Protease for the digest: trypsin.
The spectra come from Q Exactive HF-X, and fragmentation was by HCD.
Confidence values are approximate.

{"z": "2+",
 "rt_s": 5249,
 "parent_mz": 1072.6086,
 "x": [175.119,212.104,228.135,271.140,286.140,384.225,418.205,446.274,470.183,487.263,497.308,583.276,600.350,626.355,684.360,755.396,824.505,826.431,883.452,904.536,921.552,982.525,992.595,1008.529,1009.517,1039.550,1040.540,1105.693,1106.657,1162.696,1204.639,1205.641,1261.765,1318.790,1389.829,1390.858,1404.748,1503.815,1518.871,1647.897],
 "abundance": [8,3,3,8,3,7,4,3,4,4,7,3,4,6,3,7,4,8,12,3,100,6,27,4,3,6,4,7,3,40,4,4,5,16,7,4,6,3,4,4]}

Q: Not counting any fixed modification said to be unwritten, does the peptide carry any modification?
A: No reportable modification.

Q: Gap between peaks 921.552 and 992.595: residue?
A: A difference of 71.043 is observed; it matches alanine (A), residue mass 71.037.

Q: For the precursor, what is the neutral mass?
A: Using (m/z − 1.00728) × 2, the mass is 2143.203 Da.

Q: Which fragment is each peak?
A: [(175.119, "y1 +R"), (446.274, "y4 +SAI"), (824.505, "y8"), (921.552, "y9 +P"), (992.595, "y10 +A"), (1105.693, "y11 +L"), (1162.696, "y12 +G"), (1261.765, "y13 +V"), (1318.790, "y14 +G"), (1389.829, "y15 +A"), (1518.871, "y16 +E"), (1647.897, "y17 +E"), (271.140, "b3 +AAQ"), (384.225, "b4 +L"), (497.308, "b5 +L"), (626.355, "b6 +E"), (755.396, "b7 +E"), (826.431, "b8 +A"), (883.452, "b9 +G"), (982.525, "b10 +V"), (1039.550, "b11 +G"), (904.536, "y9-NH3"), (1205.641, "b13-H2O"), (228.135, "internal-AGV")]

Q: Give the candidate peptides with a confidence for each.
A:
* AAQLLEEAGVGLAPPPALSAIR	near certain
Likely co-fragmented peptide: GIDVQQVSLVINYDLPTNR/2 at m/z 1072.57, with b3 286.140, y4 487.263, y5 600.350, y10 1204.639, y12 1404.748, y13 1503.815